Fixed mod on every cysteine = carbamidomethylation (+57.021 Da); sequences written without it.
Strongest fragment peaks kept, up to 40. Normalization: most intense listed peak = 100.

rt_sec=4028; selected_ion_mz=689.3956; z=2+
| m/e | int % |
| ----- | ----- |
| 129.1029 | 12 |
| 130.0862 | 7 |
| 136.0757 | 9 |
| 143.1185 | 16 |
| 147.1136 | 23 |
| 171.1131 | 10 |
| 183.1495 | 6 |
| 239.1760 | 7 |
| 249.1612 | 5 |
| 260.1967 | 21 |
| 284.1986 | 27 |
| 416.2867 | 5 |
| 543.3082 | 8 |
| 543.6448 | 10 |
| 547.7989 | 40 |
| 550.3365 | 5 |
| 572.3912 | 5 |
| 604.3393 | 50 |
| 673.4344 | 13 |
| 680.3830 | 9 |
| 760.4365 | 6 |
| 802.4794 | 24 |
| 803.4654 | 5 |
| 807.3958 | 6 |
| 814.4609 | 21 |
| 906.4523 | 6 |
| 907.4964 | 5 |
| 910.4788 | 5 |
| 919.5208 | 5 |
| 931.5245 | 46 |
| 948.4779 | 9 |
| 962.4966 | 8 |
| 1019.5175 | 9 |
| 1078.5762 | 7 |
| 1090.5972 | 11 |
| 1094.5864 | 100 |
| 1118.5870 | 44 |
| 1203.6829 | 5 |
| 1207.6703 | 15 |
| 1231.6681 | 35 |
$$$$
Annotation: 129.1029 -> y1-H2O, 130.0862 -> y1-NH3, 136.0757 -> immonium Y, 143.1185 -> a2, 147.1136 -> y1, 171.1131 -> b2, 260.1967 -> y2, 284.1986 -> b3, 416.2867 -> y4, 547.7989 -> y9 2+, 572.3912 -> y5, 604.3393 -> y10 2+, 673.4344 -> y6, 680.3830 -> parent-H2O 2+, 802.4794 -> y7, 931.5245 -> y8, 962.4966 -> b8, 1019.5175 -> b9, 1090.5972 -> a10, 1094.5864 -> y9, 1118.5870 -> b10, 1203.6829 -> a11, 1207.6703 -> y10, 1231.6681 -> b11
Call: GLIYEETRGVLK 0.99
Modifications: none | Chemical formula: C62H104N16O19 | Calculated mass: 1376.7664 Da | Bond coverage: 10 of 11 | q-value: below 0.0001 | Order not fixed by the main ion series: G1-L2

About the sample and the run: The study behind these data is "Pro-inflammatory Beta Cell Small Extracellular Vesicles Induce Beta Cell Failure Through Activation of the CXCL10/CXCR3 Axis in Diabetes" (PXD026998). In terms of species, the sample is from Mus musculus. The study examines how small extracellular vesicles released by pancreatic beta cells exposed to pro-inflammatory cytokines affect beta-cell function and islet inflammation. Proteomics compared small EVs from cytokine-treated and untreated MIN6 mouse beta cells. Protease used: trypsin. Spectra from Orbitrap Fusion Lumos, fragmentation method HCD.